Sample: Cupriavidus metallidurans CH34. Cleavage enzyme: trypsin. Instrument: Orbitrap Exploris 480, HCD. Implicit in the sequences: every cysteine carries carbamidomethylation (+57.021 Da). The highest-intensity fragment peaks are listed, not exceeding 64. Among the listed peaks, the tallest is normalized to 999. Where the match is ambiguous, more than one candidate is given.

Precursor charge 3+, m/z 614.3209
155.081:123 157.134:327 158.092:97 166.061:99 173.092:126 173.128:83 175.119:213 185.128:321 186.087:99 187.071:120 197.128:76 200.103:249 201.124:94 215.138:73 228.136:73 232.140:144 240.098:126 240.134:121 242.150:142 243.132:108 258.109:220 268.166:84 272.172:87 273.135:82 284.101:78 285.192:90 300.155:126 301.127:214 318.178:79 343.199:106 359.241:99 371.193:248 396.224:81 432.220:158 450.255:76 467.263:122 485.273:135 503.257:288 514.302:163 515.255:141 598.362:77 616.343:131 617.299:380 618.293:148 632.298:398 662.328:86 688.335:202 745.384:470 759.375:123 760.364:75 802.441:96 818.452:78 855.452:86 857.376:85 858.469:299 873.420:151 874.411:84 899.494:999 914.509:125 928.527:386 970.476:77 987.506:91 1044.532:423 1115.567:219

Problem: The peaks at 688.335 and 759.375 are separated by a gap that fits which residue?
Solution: Spacing 71.040 -> alanine (A), residue mass 71.037.

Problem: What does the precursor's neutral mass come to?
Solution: From (m/z − 1.00728) × 3 we get 1839.941 Da.

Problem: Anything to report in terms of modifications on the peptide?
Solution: Modifications to report: none.

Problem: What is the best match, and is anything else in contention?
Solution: AGALTAIEQINAAGGANGNK (confidence 0.99)

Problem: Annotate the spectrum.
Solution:
* 617.299 = y7
* 503.257 = y5
* 200.103 = b3
* 688.335 = y8
* 432.220 = y4
* 873.420 = y10
* 485.273 = b6
* 759.375 = y9
* 467.263 = b6-H2O
* 855.452 = b9
* 396.224 = b5-H2O
* 318.178 = y3
* 598.362 = b7
Apparently also in the isolation window: LAGELLEAAEGR (2+, m/z 614.83): y1 175.119, b2 185.128, y2 232.140, b3 242.150, b4 371.193, y6 632.298, y7 745.384, y8 858.469, y9 987.506, y10 1044.532, y11 1115.567